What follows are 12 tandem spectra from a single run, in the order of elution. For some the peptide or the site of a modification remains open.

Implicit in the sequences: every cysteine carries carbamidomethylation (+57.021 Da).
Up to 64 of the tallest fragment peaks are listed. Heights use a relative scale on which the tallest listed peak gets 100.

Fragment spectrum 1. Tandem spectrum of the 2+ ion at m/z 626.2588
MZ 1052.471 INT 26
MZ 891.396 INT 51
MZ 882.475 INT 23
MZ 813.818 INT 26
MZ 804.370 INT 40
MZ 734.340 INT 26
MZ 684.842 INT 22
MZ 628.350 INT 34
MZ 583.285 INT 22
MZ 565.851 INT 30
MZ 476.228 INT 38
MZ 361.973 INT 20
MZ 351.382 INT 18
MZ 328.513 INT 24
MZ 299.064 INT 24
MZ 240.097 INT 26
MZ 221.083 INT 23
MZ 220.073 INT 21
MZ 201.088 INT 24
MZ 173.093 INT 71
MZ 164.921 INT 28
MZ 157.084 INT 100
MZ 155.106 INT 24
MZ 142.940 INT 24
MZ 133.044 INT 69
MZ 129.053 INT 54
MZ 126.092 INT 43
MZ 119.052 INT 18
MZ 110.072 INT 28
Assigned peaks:
- 133.044: immonium C(cam)
- 173.093: a2+
- 201.088: b2+
- 476.228: y3+
- 804.370: y6+
- 891.396: y7+
What it could be:
1) AECSAEQCYK(+6.02) (moderate)

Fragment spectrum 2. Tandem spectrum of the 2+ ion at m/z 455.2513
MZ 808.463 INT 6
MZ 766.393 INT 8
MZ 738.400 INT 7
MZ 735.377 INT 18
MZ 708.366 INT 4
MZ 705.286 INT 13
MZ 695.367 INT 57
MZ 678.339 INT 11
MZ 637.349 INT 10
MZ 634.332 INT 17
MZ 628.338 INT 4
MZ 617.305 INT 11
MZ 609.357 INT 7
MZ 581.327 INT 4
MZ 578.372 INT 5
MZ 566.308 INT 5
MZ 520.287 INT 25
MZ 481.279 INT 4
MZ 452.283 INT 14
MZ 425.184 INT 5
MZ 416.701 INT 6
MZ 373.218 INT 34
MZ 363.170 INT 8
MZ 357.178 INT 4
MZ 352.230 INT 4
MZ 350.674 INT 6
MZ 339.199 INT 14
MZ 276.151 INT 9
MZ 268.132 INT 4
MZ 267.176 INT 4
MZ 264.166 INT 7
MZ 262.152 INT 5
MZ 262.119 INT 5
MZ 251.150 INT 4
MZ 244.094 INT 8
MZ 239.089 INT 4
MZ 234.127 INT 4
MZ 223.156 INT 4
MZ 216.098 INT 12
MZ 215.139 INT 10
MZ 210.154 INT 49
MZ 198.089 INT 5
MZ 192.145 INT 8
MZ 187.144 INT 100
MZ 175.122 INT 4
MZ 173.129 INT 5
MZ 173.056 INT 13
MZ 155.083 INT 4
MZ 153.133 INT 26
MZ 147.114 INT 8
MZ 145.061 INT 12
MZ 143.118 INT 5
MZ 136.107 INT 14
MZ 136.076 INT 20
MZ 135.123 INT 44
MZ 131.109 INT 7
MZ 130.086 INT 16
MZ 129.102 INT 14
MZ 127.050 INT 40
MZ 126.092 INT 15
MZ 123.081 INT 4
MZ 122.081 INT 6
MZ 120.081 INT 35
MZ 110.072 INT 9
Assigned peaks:
- 135.123: y1-H2O+
- 136.107: y1-NH3+
- 153.133: y1+
- 187.144: a2+
- 215.139: b2+
- 264.166: y2-H2O+
- 339.199: y3+
- 357.178: INE internal
- 452.283: y4+
- 581.327: y5+
- 628.338: b6+
- 678.339: y6-NH3+
- 695.367: y6+
- 808.463: y7+
What it could be:
1) TINELGEK(+6.02) (very high)

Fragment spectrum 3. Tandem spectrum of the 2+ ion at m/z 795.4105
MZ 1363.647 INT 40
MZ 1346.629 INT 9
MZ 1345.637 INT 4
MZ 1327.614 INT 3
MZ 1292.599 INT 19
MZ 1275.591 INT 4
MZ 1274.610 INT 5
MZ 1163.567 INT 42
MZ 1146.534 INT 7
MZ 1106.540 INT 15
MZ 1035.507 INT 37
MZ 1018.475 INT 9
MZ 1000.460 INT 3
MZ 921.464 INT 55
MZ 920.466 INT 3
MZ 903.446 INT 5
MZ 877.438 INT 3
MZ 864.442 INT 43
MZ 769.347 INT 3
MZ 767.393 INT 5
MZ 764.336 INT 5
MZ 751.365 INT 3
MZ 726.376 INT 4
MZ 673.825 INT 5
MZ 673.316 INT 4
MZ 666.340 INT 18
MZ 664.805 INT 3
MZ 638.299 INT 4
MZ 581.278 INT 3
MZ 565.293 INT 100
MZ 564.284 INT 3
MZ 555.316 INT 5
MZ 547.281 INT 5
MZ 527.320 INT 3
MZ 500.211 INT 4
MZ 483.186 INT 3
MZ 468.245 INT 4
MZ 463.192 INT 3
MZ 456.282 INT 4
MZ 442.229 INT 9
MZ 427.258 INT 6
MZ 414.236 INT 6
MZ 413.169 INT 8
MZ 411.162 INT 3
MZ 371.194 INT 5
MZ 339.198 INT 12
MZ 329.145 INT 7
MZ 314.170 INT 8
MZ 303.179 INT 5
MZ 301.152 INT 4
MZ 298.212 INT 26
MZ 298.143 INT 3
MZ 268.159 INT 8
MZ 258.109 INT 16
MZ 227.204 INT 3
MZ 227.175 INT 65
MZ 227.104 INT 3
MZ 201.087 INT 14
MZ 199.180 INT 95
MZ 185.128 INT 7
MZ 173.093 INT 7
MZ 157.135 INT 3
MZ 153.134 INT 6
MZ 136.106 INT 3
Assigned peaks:
- 136.106: y1-NH3+
- 153.134: y1+
- 157.135: IA-CO internal
- 173.093: AE-CO internal
- 185.128: IA internal
- 199.180: a2+
- 201.087: AE internal
- 227.104: PE internal
- 227.175: b2+
- 258.109: AEG internal
- 268.159: y2+
- 298.143: PEA internal
- 298.212: b3+
- 314.170: IAE internal
- 329.145: AEGA internal
- 339.198: y3+
- 371.194: IAEG internal
- 413.169: PEAD internal
- 427.258: b4+
- 468.245: y4+
- 527.320: a6+
- 547.281: y5-H2O+
- 555.316: b6+
- 565.293: y5+
- 638.299: y13-NH3++
- 666.340: y6+
- 673.316: y14-H2O++
- 673.825: y14-NH3++
- 726.376: b8+
- 767.393: y7+
- 864.442: y8+
- 903.446: y9-H2O+
- 921.464: y9+
- 1018.475: y10-NH3+
- 1035.507: y10+
- 1106.540: y11+
- 1146.534: y12-NH3+
- 1163.567: y12+
- 1274.610: y13-H2O+
- 1275.591: y13-NH3+
- 1292.599: y13+
- 1345.637: y14-H2O+
- 1346.629: y14-NH3+
- 1363.647: y14+
What it could be:
1) IIAEGANGPTTPEADK(+6.02) (very high)

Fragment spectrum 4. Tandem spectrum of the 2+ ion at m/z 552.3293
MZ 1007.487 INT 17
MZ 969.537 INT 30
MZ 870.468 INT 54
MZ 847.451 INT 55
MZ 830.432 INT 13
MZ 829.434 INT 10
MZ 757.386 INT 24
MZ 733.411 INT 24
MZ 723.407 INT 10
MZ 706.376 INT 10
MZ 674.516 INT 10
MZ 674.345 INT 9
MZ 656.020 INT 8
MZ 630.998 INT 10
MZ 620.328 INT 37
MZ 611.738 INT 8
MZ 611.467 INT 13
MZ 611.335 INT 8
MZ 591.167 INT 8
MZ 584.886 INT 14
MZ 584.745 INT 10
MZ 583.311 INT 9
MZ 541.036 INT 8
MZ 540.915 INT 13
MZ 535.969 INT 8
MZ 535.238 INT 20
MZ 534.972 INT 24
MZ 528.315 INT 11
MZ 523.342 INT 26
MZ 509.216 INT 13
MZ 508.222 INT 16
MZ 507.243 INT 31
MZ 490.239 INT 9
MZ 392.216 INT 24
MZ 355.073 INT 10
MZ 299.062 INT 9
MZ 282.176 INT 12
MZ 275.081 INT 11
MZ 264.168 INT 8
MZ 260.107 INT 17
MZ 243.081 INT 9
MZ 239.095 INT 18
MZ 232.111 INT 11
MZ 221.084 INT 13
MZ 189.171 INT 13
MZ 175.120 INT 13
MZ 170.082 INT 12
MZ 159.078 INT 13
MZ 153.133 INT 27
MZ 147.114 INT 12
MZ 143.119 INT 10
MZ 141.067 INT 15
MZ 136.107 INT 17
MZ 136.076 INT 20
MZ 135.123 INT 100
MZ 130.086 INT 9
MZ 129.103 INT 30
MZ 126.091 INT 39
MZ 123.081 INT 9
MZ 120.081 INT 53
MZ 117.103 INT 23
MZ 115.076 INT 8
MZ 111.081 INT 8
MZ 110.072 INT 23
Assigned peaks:
- 120.081: immonium F
- 135.123: y1-H2O+
- 136.107: y1-NH3+
- 153.133: y1+
- 264.168: y2-H2O+
- 282.176: y2+
- 528.315: y4+
- 757.386: y6+
- 870.468: y7+
- 969.537: y8+
What it could be:
1) K(+6.02)VINDFVEK(+6.02) (very high)

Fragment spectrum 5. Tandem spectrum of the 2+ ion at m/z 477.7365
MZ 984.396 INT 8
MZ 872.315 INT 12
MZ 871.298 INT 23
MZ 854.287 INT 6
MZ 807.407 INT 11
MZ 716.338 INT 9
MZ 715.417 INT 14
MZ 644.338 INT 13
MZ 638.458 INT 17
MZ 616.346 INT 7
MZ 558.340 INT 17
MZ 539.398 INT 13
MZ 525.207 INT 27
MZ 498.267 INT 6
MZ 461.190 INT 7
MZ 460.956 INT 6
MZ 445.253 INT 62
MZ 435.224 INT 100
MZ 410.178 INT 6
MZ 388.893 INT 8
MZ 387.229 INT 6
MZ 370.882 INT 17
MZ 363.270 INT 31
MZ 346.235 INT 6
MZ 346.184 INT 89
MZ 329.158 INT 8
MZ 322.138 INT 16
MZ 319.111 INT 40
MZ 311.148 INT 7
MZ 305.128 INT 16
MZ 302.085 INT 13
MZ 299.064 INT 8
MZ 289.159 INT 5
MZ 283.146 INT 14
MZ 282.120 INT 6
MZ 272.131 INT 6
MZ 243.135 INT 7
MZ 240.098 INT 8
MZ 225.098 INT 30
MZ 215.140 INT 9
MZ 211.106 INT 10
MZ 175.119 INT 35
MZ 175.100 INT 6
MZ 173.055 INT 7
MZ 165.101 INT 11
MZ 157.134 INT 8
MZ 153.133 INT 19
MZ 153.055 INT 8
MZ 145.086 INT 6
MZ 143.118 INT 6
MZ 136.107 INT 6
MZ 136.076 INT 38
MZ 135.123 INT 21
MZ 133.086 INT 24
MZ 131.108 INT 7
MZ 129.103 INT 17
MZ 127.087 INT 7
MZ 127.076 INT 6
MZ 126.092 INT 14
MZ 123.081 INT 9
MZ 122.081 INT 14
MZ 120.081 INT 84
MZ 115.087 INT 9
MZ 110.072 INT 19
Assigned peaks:
- 120.081: immonium F
- 135.123: y1-H2O+
- 136.076: immonium Y
- 136.107: y1-NH3+
- 153.133: y1+
- 283.146: a2+
- 387.229: y3+
- 498.267: y4-NH3+
- 644.338: y5+
- 807.407: y6+
What it could be:
1) FYEQFSK(+6.02) (moderate)

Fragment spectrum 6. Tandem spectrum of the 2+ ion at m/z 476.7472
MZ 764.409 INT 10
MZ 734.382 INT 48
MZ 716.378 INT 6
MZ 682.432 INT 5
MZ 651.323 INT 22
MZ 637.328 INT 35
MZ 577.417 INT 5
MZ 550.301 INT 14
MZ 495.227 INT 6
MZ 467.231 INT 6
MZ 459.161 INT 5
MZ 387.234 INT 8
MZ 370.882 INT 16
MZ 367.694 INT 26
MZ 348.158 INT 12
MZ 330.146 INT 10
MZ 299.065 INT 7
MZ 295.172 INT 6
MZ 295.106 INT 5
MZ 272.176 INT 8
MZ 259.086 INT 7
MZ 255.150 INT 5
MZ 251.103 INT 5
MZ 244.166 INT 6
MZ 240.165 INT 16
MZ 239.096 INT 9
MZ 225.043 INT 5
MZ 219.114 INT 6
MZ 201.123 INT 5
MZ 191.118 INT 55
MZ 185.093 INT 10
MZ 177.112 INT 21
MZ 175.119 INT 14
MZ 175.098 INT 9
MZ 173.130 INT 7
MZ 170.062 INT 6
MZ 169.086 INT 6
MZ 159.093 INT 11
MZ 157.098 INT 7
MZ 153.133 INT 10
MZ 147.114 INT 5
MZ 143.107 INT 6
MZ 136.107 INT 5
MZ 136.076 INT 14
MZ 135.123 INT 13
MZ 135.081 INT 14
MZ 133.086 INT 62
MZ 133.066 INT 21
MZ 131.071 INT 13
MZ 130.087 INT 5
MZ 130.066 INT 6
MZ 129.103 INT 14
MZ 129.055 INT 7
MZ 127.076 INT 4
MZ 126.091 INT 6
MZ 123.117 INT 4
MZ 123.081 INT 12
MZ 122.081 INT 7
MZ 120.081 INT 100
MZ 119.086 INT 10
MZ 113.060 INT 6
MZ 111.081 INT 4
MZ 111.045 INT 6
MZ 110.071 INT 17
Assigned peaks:
- 120.081: immonium F
- 135.123: y1-H2O+
- 136.076: immonium Y
- 136.107: y1-NH3+
- 153.133: y1+
- 157.098: PS-CO internal
- 185.093: PS internal
- 191.118: a2+
- 219.114: b2+
- 240.165: y2+
- 251.103: SY internal
- 330.146: PSY-H2O internal
- 348.158: PSY internal
- 367.694: y6++
- 387.234: y3+
- 495.227: FPSY internal
- 550.301: y4+
- 637.328: y5+
- 716.378: y6-H2O+
- 734.382: y6+
What it could be:
1) AFPSYFSK(+6.02) (very high)

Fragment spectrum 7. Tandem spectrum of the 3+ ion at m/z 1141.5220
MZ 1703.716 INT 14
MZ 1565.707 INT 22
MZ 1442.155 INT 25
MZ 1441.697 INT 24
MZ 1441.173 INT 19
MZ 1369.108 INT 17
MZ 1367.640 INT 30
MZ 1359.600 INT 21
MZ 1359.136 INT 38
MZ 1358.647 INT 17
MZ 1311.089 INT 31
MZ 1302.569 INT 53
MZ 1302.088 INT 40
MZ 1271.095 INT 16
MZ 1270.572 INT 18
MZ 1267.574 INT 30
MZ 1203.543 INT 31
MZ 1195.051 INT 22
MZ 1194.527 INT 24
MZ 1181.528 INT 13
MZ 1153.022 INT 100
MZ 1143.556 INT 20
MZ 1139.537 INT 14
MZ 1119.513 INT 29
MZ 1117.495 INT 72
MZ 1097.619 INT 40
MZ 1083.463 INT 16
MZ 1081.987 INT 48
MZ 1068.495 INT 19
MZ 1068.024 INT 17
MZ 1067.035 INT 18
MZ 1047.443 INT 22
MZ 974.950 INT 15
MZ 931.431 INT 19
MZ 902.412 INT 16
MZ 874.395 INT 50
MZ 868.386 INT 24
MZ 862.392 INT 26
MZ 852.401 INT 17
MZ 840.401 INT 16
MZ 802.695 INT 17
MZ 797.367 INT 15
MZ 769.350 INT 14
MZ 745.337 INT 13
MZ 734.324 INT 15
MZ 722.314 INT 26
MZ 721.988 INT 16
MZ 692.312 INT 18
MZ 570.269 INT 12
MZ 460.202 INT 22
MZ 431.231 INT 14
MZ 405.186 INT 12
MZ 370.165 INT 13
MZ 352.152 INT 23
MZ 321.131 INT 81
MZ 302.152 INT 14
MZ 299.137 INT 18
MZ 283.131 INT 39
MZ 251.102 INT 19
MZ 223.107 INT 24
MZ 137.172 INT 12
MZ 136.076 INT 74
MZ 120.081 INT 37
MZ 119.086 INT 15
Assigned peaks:
- 120.081: immonium F
- 136.076: immonium Y
- 223.107: SY-CO internal
- 251.102: SY internal
- 283.131: y2+
- 352.152: y3-H2O+
- 370.165: y3+
- 460.202: b8++
- 902.412: b16++
- 1081.987: b21++
- 1117.495: b22++
- 1153.022: b23++
- 1194.527: b24-H2O++
- 1195.051: b24-NH3++
- 1203.543: b24++
- 1267.574: b25++
- 1302.088: b26-H2O++
- 1302.569: b26-NH3++
- 1311.089: b26++
- 1358.647: b27-H2O++
- 1359.136: b27-NH3++
- 1367.640: b27++
- 1441.173: b28++
- 1565.707: b14+
What it could be:
1) RAM(+15.99)ANCQAAQGQYVHTGSSGAAATQSLFTASYT (high)

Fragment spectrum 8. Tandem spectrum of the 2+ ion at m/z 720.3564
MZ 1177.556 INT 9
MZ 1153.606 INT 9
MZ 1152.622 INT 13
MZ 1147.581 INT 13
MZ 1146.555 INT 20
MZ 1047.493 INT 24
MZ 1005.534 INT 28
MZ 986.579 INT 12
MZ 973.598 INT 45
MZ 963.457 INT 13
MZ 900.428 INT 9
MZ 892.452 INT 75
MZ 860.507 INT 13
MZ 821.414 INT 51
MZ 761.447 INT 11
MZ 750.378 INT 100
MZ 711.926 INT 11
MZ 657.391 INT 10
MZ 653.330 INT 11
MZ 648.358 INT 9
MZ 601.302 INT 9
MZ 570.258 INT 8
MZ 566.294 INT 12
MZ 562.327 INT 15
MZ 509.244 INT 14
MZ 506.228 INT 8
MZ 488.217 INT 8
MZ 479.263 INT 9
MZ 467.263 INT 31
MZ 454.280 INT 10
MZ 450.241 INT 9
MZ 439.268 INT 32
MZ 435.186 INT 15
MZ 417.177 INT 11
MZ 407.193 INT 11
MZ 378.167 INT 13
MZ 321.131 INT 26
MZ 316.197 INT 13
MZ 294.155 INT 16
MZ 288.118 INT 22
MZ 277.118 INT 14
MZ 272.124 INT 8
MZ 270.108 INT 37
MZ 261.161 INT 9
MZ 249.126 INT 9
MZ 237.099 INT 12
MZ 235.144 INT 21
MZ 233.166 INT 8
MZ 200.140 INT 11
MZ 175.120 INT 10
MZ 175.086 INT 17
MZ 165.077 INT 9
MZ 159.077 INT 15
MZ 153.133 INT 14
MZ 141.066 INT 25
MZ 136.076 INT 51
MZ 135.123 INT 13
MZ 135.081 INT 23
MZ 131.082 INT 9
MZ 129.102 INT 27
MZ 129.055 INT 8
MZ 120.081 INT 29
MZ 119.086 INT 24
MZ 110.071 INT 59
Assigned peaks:
- 120.081: immonium F
- 131.082: a2+
- 135.123: y1-H2O+
- 136.076: immonium Y
- 141.066: b2-H2O+
- 153.133: y1+
- 159.077: b2+
- 233.166: FL-CO internal
- 249.126: EF-CO internal
- 261.161: FL internal
- 270.108: b3-H2O+
- 272.124: PSS internal
- 277.118: EF internal
- 288.118: b3+
- 316.197: y2+
- 378.167: TEF internal
- 407.193: a4+
- 417.177: b4-H2O+
- 435.186: b4+
- 479.263: y3+
- 566.294: y4+
- 601.302: b6-H2O+
- 653.330: y5+
- 750.378: y6+
- 821.414: y7+
- 892.452: y8+
- 1005.534: y9+
- 1152.622: y10+
What it could be:
1) GTEFLAAPSSYYK(+6.02) (high)

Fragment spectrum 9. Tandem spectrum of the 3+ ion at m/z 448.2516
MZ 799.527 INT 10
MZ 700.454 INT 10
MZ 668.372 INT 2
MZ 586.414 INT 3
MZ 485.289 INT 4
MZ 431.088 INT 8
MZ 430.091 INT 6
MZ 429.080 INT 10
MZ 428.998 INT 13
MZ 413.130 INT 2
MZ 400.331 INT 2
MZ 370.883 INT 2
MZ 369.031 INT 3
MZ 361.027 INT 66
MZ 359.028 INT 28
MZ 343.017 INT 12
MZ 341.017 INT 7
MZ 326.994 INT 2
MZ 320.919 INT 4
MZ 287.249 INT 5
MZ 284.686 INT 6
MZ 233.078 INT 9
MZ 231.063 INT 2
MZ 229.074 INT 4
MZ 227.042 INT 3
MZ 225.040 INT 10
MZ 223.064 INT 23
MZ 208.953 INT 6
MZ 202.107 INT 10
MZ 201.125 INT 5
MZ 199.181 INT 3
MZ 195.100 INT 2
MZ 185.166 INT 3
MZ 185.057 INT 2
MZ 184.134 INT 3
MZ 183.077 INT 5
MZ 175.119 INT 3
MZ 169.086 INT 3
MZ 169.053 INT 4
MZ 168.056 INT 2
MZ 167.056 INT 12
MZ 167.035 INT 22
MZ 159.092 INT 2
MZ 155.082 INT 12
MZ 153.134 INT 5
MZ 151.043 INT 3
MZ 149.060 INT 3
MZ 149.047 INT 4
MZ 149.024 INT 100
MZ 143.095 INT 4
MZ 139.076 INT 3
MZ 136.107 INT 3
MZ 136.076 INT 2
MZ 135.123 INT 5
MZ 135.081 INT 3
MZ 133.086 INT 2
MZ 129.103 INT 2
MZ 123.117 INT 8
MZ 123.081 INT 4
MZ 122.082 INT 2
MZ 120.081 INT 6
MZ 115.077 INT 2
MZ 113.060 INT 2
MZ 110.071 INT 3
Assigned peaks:
- 135.123: y1-H2O+
- 136.107: y1-NH3+
- 153.134: y1+
- 159.092: immonium W
- 183.077: b2-H2O+
- 287.249: y2+
- 400.331: y3+
- 413.130: b4-H2O+
- 586.414: y4+
- 700.454: y5+
- 799.527: y6+
What it could be:
1) EADDIVNWLK(+6.02)K(+6.02) (high)

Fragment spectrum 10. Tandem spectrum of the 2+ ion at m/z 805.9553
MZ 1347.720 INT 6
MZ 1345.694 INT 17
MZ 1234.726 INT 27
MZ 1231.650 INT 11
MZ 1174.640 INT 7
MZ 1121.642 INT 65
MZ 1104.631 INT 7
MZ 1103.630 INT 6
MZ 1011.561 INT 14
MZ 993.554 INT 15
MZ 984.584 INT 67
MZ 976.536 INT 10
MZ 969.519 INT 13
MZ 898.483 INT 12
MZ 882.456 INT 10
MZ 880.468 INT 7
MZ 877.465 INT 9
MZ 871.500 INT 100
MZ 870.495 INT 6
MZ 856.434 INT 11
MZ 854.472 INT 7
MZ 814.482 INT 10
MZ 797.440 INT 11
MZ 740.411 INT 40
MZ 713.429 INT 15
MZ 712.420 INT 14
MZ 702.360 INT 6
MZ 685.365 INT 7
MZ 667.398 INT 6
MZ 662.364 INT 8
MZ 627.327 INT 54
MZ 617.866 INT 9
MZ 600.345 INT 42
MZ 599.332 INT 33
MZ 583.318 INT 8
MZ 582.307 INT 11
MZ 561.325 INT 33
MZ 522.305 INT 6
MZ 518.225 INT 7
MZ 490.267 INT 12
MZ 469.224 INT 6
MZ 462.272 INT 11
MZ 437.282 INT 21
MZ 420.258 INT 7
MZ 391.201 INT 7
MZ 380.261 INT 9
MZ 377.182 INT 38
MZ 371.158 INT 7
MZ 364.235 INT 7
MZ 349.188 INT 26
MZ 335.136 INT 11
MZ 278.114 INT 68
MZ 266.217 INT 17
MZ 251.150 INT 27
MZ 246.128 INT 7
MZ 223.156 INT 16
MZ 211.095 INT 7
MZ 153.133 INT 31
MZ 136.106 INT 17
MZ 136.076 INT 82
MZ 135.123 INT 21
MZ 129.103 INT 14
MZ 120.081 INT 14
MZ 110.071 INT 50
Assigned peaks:
- 110.071: immonium H
- 135.123: y1-H2O+
- 136.076: immonium Y
- 136.106: y1-NH3+
- 153.133: y1+
- 223.156: LH-CO internal
- 251.150: LH internal
- 266.217: y2+
- 278.114: b3+
- 335.136: YGN internal
- 349.188: a4+
- 364.235: LHI internal
- 377.182: b4+
- 380.261: y3+
- 420.258: y4-NH3+
- 437.282: y4+
- 462.272: a5+
- 490.267: b5+
- 561.325: y10++
- 583.318: y5-NH3+
- 599.332: a6+
- 600.345: y5+
- 617.866: y11++
- 627.327: b6+
- 667.398: y12++
- 712.420: a7+
- 713.429: y6+
- 740.411: b7+
- 797.440: b8+
- 814.482: y7+
- 854.472: y8-NH3+
- 871.500: y8+
- 880.468: b9-H2O+
- 898.483: b9+
- 984.584: y9+
- 993.554: b10-H2O+
- 1011.561: b10+
- 1103.630: y10-H2O+
- 1104.631: y10-H2O+ 13C
- 1121.642: y10+
- 1231.650: b12+
- 1234.726: y11+
- 1345.694: b13+
What it could be:
1) GGYVLHIGTIYGNLK(+6.02) (very high)

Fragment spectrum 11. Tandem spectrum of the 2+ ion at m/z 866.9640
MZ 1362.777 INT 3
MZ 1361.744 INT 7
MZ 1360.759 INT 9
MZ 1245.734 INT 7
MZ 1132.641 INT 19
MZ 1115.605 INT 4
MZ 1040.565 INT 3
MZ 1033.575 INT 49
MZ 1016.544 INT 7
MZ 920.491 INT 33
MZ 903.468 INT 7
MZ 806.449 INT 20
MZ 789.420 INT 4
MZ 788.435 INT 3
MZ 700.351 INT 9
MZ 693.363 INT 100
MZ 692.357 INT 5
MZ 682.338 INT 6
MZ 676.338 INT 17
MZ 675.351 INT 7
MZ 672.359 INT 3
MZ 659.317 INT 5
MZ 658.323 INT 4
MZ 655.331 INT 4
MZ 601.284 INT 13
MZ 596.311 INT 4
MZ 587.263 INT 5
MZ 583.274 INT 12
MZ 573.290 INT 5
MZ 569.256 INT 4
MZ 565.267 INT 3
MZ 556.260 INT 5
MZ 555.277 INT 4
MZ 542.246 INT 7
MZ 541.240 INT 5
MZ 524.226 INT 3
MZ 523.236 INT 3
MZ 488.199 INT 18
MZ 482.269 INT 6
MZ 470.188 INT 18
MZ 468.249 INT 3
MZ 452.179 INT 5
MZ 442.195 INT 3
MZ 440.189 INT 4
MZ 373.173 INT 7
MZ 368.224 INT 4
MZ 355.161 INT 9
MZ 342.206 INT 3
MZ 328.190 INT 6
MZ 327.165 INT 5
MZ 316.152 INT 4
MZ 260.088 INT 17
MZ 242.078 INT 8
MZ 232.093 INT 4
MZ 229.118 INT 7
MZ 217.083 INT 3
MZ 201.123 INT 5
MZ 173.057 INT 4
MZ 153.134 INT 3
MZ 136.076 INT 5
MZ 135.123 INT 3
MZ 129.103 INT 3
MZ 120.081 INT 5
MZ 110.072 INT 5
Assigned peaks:
- 135.123: y1-H2O+
- 153.134: y1+
- 173.057: b2+
- 201.123: SI internal
- 229.118: ID internal
- 232.093: a3+
- 242.078: b3-H2O+
- 260.088: b3+
- 316.152: SID internal
- 328.190: DLV internal
- 342.206: IDL internal
- 355.161: b4-H2O+
- 368.224: y3+
- 373.173: b4+
- 440.189: PNNN internal
- 470.188: b5-H2O+
- 482.269: y4+
- 488.199: b5+
- 541.240: PNNNT internal
- 573.290: a6+
- 583.274: b6-H2O+
- 596.311: y5+
- 601.284: b6+
- 672.359: a7+
- 675.351: y6-H2O+
- 676.338: y6-NH3+
- 682.338: b7-H2O+
- 693.363: y6+
- 700.351: b7+
- 788.435: y7-H2O+
- 789.420: y7-NH3+
- 806.449: y7+
- 903.468: y8-NH3+
- 920.491: y8+
- 1016.544: y9-NH3+
- 1033.575: y9+
- 1040.565: b10+
- 1132.641: y10+
- 1245.734: y11+
- 1360.759: y12+
What it could be:
1) DGSIDLVINLPNNNTK(+6.02) (very high)

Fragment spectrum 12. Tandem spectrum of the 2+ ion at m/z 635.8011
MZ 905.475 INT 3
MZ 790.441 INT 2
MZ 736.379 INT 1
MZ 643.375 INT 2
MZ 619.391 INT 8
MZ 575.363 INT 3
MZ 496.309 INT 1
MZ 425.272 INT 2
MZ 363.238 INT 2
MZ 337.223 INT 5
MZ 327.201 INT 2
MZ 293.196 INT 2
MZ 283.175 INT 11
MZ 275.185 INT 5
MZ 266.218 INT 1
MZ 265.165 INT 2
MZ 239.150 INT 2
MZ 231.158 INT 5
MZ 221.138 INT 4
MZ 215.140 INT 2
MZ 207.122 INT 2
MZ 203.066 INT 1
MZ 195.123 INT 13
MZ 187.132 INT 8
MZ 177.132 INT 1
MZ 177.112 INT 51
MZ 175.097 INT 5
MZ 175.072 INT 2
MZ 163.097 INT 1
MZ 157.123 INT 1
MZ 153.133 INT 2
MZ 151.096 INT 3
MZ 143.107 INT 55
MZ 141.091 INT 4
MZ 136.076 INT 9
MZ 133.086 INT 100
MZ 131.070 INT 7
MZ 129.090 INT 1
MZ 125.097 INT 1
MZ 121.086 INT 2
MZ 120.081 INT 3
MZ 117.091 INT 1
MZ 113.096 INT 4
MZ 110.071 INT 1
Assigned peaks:
- 120.081: immonium F
- 136.076: immonium Y
- 153.133: y1+
- 175.072: a2+
- 203.066: b2+
- 266.218: y2+
- 496.309: y4+
- 643.375: y5+
- 790.441: y6+
- 905.475: y7+
What it could be:
1) DSYDFFTEIK(+6.02) (high)

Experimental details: The material is from Mus musculus. Proteolytic enzyme: trypsin. Peptides were fragmented with HCD and the spectra were recorded on Orbitrap Exploris 480.